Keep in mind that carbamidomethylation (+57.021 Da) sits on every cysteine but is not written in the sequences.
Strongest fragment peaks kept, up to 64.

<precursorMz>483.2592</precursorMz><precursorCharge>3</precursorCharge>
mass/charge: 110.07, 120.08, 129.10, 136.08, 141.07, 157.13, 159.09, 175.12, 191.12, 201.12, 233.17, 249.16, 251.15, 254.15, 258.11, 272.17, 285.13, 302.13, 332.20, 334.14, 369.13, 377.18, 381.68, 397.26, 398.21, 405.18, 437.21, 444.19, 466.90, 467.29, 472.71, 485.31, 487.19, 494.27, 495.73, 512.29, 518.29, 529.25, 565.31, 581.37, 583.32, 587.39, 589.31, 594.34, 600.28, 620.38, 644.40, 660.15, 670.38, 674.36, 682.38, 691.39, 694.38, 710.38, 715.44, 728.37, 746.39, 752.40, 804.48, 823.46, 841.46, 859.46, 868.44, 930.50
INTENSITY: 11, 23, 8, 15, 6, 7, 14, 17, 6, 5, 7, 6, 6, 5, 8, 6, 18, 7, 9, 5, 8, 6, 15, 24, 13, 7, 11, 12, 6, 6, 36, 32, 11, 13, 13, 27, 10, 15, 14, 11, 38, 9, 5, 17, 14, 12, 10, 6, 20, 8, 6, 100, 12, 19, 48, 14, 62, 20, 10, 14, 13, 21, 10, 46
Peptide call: ADAFIALYAN(deam)HLK
P(correct): 99%
Chemical formula: C68H102N16O19 | Calculated monoisotopic mass: 1446.7507 Da | Precursor mass error: +3.5 ppm | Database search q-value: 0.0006 | Residues the ladder does not order: A1-A3, A6-L7, H11-K13
Assignments:
110.07	immonium H
120.08	immonium F
129.10	y1-H2O
136.08	immonium Y
258.11	b3
332.20	int(AFI)
334.14	int(DAF)
377.18	a4
397.26	y3
405.18	b4
437.21	int(AN(deam)HL)
487.19	int(YAN(deam)H)
494.27	y4-H2O
512.29	y4
583.32	y5
746.39	y6
930.50	y8

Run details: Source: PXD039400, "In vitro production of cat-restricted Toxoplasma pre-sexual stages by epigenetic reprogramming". Species in the dataset: Homo sapiens and Toxoplasma gondii RH. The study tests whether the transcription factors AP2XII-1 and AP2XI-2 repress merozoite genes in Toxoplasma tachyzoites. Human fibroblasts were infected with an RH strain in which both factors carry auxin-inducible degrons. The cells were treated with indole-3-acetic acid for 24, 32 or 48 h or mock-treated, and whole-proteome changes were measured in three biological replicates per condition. Sample conditions: strain: RH AP2XII-1 mAID / AP2XI-2 mAID; material: infected human foreskin fibroblast cells; genotype: AP2XII-1 and AP2XI-2 conditional double knockdown (auxin-inducible degron); treatment: indole-3-acetic acid (AP2 depletion); time: 48 h; medium: DMEM with 10% fetal bovine serum. Enzymatic digestion was performed using trypsin. Instrument used: Q Exactive HF.